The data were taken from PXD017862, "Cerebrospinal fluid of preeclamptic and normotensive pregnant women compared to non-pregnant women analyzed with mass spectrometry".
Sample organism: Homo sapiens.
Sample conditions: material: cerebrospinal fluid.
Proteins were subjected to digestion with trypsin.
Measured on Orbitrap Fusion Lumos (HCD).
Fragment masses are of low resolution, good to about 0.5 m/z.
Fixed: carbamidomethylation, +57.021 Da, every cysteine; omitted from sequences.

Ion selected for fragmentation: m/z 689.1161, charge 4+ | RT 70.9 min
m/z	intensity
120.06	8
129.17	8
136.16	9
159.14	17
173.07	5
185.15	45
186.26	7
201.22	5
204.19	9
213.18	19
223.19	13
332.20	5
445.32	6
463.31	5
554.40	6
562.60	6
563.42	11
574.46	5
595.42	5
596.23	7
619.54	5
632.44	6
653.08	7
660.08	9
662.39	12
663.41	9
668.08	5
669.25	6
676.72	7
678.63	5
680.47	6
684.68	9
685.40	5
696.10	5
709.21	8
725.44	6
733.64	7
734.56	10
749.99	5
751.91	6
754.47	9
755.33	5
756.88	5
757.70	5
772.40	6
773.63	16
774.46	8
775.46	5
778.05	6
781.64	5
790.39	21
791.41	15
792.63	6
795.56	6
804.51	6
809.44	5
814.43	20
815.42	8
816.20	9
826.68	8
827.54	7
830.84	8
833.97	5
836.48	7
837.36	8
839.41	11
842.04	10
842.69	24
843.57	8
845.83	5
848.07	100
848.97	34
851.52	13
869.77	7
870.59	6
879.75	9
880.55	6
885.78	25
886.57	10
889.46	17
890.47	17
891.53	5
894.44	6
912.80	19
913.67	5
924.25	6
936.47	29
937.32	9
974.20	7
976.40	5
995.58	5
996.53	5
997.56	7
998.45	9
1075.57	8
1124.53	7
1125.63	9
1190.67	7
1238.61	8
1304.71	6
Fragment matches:
y2 204.19
y3 332.20
y4 463.31
y6 662.39
y7 790.39
y8 889.46
y9 1075.57
y15²⁺ 894.44
y21³⁺ 814.43
y22³⁺ 848.07
b2 213.18
b8 851.52
b13²⁺ 725.44
y1-H2O 129.17
y7-H2O 772.40
b12-H2O²⁺ 660.08
a2 185.15
y23³⁺ or y15-H2O²⁺ 885.78
parent-H2O⁴⁺ 684.68
imm(W) 159.14
Rank 1: VLTGNPRLDLQEINN(+0.98)WVQAQMKGK - very low, 35%; else VLTGNPRLDLQEIN(+0.98)NWVQAQMKGK - very low, 30%; else VLTGNPRLDLQEINNWVQAQ(+0.98)MKGK - very low, 15%; else VLTGNPRLDLQEINNWVQ(+0.98)AQMKGK - very low, 10%
The doubt is over which residue is modified.
Source protein: Pigment epithelium-derived factor (SERPINF1, P36955); Species: Homo sapiens